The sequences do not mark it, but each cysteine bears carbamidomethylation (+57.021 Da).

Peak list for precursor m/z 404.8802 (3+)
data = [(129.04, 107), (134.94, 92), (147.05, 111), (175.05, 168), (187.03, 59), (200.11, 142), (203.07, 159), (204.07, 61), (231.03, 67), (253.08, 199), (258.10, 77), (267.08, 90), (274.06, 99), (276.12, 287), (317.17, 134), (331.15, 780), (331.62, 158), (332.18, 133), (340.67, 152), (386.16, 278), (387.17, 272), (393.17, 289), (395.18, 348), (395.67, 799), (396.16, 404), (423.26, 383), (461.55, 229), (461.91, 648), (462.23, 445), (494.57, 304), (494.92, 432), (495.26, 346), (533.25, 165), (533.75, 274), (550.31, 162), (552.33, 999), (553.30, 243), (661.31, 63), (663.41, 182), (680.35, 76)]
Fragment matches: {"147.05": "y1", "423.26": "y3", "552.33": "y4", "680.35": "y5", "340.67": "y5++", "200.11": "b2", "386.16": "b4", "533.25": "b5", "267.08": "b5++", "661.31": "b6", "331.15": "b6++", "395.67": "b7++", "533.75": "b9++", "253.08": "b3-H2O", "258.10": "b5-H2O++", "553.30": "y4 isotope"}
Rank 1: AKADFQEYLK
Assignment confidence: 99%
Modified residues: none | Monoisotopic mass: 1211.6186 Da | Precursor mass error: +0.1 ppm | Bonds covered: 6 of 9 | Observed mass: 1211.619 Da | Stretches of unproven order: A1-K2, A3-D4, Y8-L9

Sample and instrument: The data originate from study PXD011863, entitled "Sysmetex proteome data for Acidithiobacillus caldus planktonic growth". Species: Acidithiobacillus caldus. Part of a biomining project studying planktonic and mineral-attached (biofilm) cells of acidophilic bacteria during chalcopyrite bioleaching, alone or in combinations and inoculation orders. This dataset holds proteomes of planktonic Acidithiobacillus caldus cells. Recorded for this sample: material: planktonic cells. The peptides come from proteins digested with trypsin. Run on LTQ Orbitrap Elite. Expect fragment mass errors of up to 0.5 m/z.